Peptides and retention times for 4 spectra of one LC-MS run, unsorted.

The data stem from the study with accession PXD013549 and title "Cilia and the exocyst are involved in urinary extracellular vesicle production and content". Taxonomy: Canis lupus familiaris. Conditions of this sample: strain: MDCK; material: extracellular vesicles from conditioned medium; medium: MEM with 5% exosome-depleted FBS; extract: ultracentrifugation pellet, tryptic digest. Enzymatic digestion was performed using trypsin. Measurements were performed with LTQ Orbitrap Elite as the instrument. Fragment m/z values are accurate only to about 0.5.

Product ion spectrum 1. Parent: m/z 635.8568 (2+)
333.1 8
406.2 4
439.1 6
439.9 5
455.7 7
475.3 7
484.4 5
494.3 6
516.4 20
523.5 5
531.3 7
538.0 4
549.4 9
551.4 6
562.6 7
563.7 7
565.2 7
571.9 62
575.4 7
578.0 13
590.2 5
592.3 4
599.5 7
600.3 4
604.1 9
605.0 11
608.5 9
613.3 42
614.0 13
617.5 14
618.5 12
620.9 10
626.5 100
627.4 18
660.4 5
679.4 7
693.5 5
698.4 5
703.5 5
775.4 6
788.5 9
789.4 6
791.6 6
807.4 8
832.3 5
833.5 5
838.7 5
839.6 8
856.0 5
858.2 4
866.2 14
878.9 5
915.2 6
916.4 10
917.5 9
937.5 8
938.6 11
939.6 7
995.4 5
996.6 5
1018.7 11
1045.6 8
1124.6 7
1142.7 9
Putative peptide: [Carbamidomethyl]-APSGLKEVVGEK [fairly confident]
Peak assignments: {"333.1": "y3", "531.3": "y5", "571.9": "y11++", "626.5": "precursor-H2O++", "660.4": "y6", "788.5": "y7", "789.4": "y7 iso1", "839.6": "b8", "938.6": "b9", "939.6": "b9 iso1", "1045.6": "y10", "1124.6": "b11", "1142.7": "y11"}
Recorded at 48.5 min

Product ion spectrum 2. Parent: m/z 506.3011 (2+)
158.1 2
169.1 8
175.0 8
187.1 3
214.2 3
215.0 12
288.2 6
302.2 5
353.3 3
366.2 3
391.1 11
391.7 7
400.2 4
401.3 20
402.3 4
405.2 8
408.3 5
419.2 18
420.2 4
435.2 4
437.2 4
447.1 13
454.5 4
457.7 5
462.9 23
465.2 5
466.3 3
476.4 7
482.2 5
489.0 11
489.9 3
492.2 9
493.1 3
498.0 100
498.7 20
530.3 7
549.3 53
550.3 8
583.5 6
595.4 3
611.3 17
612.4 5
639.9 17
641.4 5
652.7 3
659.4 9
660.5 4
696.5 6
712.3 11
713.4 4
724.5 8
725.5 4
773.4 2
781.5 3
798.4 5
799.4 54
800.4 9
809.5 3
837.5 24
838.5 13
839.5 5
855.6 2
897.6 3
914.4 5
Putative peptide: PVREELLR [confident]
Peak assignments: {"158.1": "y1-NH3", "169.1": "a2", "175.0": "y1", "288.2": "y2", "353.3": "b3", "401.3": "y3", "402.3": "y3 iso1", "419.2": "b7++", "465.2": "b4-NH3", "482.2": "b4", "530.3": "y4", "611.3": "b5", "612.4": "b5 iso1", "641.4": "y5-H2O", "659.4": "y5", "660.5": "y5 iso1", "724.5": "b6", "725.5": "b6 iso1", "809.5": "a7", "837.5": "b7", "838.5": "b7 iso1", "897.6": "y7-NH3"}
Recorded at 82.2 min

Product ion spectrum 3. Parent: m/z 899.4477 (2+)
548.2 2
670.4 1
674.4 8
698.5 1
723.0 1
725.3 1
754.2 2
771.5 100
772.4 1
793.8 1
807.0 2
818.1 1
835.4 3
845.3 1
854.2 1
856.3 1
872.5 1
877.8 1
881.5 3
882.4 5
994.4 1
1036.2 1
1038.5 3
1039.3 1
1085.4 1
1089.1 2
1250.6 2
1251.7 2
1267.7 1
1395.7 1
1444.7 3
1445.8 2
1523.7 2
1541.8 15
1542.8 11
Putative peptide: [Carbamidomethyl]-AKPPPPDEFVDC[Carbamidomethyl]LQK [fairly confident]
Peak assignments: {"674.4": "y11++", "771.5": "y13++", "835.4": "y14++", "1038.5": "y8", "1039.3": "y8 iso1", "1444.7": "y12", "1445.8": "y12 iso1", "1541.8": "y13", "1542.8": "y13 iso1"}
Recorded at 82.2 min

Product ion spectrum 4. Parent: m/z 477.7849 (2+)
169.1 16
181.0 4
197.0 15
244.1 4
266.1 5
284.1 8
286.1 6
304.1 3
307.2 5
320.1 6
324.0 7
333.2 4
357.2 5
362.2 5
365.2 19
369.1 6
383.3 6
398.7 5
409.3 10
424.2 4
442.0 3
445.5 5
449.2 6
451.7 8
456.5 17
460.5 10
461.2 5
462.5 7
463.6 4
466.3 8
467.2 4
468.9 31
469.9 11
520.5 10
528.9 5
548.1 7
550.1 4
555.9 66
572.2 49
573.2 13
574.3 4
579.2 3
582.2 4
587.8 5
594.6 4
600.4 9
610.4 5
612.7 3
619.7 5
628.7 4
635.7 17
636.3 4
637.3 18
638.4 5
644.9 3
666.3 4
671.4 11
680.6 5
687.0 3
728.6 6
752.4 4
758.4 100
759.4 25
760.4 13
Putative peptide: PVSVPISQK [confident]
Peak assignments: {"169.1": "a2", "197.0": "b2", "266.1": "b3-H2O", "284.1": "b3", "362.2": "y3", "365.2": "b4-H2O", "383.3": "b4", "468.9": "precursor-H2O++", "572.2": "y5", "573.2": "y5 iso1", "671.4": "y6", "758.4": "y7", "759.4": "y7 iso1"}
Recorded at 53.5 min